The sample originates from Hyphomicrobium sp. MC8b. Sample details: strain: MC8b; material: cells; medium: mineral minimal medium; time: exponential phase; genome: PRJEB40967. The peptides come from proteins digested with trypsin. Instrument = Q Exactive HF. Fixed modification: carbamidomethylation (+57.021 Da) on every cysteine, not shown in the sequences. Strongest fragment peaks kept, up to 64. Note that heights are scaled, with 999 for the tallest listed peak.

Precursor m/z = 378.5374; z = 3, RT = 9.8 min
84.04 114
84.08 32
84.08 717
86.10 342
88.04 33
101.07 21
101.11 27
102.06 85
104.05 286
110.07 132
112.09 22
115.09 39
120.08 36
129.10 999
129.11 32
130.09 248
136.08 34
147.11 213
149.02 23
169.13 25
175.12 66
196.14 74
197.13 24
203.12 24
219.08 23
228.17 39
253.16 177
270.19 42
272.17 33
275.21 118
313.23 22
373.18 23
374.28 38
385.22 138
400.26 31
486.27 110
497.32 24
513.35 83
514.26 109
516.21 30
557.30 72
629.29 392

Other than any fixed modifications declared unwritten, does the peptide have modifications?
No, none to report.

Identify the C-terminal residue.
Residue: lysine (K).

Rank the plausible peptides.
LRDEDMVKK
Assignment confidence: 0.99

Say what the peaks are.
147.11  y1
275.21  y2
374.28  y3
253.16  y4 2+
270.19  b2
385.22  b3
514.26  b4
629.29  b5
129.10  y1-H2O
130.09  y1-NH3
486.27  a4
228.17  internal VK
516.21  internal RDED
84.04  immonium E-H2O
84.08  immonium K-NH3
86.10  immonium L/I
88.04  immonium D
101.11  immonium K
102.06  immonium E
104.05  immonium M
112.09  immonium R-NH3
129.11  immonium R

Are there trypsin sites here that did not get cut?
2, C-terminal to R2 and K8.

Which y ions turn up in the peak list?
y1, y2, y3 and y4.